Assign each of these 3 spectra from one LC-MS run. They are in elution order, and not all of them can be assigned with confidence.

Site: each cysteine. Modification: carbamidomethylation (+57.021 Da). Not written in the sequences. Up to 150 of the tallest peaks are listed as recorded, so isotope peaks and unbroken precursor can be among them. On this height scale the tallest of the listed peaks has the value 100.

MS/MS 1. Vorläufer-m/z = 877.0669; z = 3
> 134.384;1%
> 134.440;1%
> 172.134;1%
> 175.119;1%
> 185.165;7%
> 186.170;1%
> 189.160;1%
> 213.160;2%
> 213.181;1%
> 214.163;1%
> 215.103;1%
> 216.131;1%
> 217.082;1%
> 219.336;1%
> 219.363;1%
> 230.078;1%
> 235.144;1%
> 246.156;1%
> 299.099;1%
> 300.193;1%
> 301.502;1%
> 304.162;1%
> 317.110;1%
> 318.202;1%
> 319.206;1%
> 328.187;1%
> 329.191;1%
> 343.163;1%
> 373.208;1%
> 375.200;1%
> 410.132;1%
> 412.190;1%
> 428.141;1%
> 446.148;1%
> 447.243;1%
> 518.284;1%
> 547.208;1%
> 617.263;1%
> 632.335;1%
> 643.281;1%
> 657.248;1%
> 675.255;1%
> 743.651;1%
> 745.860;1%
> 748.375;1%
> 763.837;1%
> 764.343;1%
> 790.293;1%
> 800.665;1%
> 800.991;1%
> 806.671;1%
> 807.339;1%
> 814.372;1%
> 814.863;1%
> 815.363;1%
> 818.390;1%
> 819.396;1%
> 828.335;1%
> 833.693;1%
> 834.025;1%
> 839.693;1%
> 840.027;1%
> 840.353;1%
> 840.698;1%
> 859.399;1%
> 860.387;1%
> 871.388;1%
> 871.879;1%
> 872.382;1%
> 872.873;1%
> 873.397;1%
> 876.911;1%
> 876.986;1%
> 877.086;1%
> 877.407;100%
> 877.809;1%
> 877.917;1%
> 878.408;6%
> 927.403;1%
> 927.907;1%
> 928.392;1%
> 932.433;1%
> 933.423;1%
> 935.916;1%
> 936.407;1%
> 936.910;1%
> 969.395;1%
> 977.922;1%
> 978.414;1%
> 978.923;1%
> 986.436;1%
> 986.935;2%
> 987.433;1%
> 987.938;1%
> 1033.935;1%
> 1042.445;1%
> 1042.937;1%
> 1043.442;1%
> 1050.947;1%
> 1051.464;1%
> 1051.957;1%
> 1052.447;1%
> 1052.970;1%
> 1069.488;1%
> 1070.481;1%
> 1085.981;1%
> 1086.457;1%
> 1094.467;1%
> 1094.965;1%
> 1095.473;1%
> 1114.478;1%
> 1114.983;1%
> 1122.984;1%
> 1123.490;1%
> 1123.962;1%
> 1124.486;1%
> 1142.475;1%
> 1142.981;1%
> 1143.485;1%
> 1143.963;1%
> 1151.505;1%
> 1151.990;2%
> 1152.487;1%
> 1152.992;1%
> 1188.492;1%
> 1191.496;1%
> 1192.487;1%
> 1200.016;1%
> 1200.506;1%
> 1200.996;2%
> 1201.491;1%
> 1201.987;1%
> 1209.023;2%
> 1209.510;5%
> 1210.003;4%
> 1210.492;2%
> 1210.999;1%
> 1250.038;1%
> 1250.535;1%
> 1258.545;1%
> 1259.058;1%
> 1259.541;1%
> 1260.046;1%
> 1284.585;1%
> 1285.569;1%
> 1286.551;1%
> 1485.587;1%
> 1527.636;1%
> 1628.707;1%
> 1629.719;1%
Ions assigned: -
Assignment: not identified

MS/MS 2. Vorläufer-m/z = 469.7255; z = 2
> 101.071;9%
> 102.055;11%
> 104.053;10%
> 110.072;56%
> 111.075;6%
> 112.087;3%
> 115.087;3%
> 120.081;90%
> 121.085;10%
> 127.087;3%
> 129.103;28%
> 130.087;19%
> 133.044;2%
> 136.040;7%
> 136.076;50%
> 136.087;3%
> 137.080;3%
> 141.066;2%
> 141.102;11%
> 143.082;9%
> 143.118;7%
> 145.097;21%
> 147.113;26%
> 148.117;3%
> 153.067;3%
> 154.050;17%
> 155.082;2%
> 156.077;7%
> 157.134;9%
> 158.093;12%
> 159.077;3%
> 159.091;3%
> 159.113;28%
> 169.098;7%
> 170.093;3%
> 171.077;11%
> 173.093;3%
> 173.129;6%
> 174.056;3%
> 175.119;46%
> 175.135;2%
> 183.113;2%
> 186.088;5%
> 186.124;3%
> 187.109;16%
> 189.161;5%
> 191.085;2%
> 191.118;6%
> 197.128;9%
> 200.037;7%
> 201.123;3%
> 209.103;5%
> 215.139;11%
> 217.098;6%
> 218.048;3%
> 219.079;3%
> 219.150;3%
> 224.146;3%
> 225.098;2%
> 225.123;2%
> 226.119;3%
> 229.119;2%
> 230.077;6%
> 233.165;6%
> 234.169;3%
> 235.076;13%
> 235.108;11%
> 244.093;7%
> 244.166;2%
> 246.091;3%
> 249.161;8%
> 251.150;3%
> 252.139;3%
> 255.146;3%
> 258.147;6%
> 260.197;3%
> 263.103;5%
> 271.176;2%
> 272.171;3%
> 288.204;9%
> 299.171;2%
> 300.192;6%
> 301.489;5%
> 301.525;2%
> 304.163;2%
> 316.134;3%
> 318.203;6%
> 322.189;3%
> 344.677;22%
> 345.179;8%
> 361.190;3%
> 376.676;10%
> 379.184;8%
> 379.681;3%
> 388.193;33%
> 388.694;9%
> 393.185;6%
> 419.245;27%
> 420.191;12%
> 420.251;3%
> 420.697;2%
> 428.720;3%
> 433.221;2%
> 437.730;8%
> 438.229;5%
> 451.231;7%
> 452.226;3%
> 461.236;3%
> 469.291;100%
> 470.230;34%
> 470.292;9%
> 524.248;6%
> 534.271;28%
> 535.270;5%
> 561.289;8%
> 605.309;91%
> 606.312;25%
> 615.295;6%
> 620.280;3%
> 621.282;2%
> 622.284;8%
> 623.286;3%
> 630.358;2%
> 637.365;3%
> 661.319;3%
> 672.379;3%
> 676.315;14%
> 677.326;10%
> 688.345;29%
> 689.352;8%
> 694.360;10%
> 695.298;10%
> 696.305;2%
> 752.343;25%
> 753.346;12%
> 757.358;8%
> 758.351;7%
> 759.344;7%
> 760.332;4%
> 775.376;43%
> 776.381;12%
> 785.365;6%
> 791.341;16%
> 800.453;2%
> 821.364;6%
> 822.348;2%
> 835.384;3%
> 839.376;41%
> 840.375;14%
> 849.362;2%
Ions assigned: 605.309: y(5), 175.119: y(1), 775.376: y(7)-CH4SO, 839.376: y(7), 388.193: y(7)-CH4SO++, 688.345: y(6)-CH4SO, 534.271: y(4), 159.113: a(2), 419.245: y(3), 606.312: y(5) iso1, 752.343: y(6), 344.677: y(6)-CH4SO++, 187.109: b(2), 840.375: y(7) iso1, 420.191: y(7)++, 776.381: y(7)-CH4SO iso1, 753.346: y(6) iso1, 158.093: y(1)-NH3, 376.676: y(6)++, 104.053: M immonium, 288.204: y(2), 388.694: y(7)-CH4SO++ iso1, 345.179: y(6)-CH4SO++ iso1, 689.352: y(6)-CH4SO iso1, 437.730: p-CH4SO++, 169.098: b(2)-H2O, 821.364: y(7)-H2O, 535.270: y(4) iso1, 438.229: p-CH4SO++ iso1, 316.134: b(3)-H2O, 112.087: R-NH3 immonium, 420.251: y(3) iso1, 271.176: y(2)-NH3, 822.348: y(7)-NH3, 420.697: y(7)++ iso1
Assignment: VSM[Oxidation]ADMLR
Estimated confidence: confident, 99%
Next best: none in contention
Calculated mass: 937.4361 Da; Explained intensity: 39%; Bonds covered: 7 of 7

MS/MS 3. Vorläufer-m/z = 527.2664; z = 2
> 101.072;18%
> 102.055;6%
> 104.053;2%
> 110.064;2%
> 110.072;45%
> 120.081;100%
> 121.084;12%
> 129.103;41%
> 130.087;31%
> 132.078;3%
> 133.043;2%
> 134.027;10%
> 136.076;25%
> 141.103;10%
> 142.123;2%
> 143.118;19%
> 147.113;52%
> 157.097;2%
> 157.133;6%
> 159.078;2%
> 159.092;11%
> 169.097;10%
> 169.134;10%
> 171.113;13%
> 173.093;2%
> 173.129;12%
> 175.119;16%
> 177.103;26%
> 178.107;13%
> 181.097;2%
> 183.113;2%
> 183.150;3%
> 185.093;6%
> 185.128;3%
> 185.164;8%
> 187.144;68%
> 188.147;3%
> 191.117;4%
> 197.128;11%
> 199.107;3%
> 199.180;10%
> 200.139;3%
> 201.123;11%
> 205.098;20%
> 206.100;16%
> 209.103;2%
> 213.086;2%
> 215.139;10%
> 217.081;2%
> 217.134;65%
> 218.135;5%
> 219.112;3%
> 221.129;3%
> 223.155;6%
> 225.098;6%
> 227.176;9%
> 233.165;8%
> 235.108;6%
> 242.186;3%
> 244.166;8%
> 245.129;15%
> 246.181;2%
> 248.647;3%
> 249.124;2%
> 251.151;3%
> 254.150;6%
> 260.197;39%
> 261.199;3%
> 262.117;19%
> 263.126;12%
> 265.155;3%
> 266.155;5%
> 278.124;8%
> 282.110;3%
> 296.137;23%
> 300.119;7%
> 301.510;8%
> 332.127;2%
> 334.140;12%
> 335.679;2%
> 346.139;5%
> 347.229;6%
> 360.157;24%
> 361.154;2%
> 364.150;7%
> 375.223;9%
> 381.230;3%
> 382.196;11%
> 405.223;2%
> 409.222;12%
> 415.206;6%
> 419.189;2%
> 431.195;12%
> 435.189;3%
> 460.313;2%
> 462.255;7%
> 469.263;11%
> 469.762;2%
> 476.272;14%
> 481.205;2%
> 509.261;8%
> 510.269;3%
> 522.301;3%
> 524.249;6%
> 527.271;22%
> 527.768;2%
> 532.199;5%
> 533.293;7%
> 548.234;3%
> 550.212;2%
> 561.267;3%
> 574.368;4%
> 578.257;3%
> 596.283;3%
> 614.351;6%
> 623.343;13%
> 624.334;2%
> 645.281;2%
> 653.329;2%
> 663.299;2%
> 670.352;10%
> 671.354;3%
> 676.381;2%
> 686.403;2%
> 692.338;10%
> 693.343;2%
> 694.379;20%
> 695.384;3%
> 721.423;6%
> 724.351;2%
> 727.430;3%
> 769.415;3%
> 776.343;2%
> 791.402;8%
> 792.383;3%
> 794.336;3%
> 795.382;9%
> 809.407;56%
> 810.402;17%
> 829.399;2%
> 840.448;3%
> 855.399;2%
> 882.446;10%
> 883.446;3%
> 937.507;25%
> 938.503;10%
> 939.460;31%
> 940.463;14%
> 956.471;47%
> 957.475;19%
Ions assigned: 120.081: F immonium, 217.134: a(2), 809.407: y(7), 147.113: y(1), 956.471: y(8), 129.103: y(1)-H2O, 260.197: y(2), 130.087: y(1)-NH3, 360.157: b(3), 527.271: p++, 694.379: y(6), 957.475: y(8) iso1, 245.129: b(2), 476.272: y(4), 623.343: y(5), 334.140: FDA internal, 431.195: b(4), 121.084: F immonium iso1, 375.223: y(3), 791.402: y(7)-H2O, 364.150: FTD internal, 218.135: a(2) iso1, 346.139: FTD-H2O internal, 191.117: AF-CO internal, 794.336: b(7), 261.199: y(2) iso1, 435.189: DAFT internal, 578.257: b(5), 242.186: y(2)-H2O, 792.383: y(7)-NH3, 695.384: y(6) iso1, 219.112: AF internal, 221.129: FT-CO internal, 527.768: p++ iso1, 249.124: FT internal, 217.081: TD internal
Assignment: PFDAFTDLK
Estimated confidence: probable, 90%
Next best: none in contention
Calculated mass: 1052.5179 Da; Explained intensity: 42%; Bonds covered: 8 of 8

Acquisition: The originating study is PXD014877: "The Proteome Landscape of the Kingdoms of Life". Sample details: organism: Gallus gallus; fraction: high-pH fraction 7. Protease used: trypsin. MS2 spectra: HCD, acquired on Q Exactive.